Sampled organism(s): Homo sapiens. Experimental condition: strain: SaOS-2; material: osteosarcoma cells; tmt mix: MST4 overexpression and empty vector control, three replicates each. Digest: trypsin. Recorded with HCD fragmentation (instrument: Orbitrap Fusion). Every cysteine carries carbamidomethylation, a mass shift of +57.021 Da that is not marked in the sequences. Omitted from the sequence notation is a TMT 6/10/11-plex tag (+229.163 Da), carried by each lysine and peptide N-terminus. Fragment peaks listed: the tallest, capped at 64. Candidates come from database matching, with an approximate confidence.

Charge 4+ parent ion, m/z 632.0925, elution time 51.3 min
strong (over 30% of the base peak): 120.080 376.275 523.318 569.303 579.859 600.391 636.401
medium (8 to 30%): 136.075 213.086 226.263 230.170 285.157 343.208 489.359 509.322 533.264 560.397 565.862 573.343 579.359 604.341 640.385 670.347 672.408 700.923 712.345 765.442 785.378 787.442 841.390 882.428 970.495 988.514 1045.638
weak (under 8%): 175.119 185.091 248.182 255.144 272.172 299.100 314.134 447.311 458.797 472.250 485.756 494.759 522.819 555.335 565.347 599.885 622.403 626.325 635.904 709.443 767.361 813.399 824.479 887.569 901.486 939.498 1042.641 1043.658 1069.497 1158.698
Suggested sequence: DKLTELLEENPDTPEAPR - very strong, 99%
PTMs: only the fixed ones | Elemental formula: C104[13C]8H183N25[15N]2O38 | Calculated monoisotopic mass: 2524.3426 Da | Precursor error: -0.7 ppm | Bonds covered: 14 of 17 | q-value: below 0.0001 | From protein: Dystonin (DST, Q03001) | Location: 4577-4594 | Protein's organism: Homo sapiens | Measured neutral mass: 2524.341 Da
Peak identities: y1 175.12, cleaved tag 230.17, y2-NH3 255.14, y2 272.17, y5++ 285.16, int. PDT 314.13, y3 343.21, b4++ 458.80, y4 472.25, b5++ 523.32, y5 569.30, b6++ 579.86, b7++ 636.40, y6 670.35, b8++ 700.92, b9++ 765.44, y7-H2O 767.36, y7 785.38, y8 882.43, b5 1045.64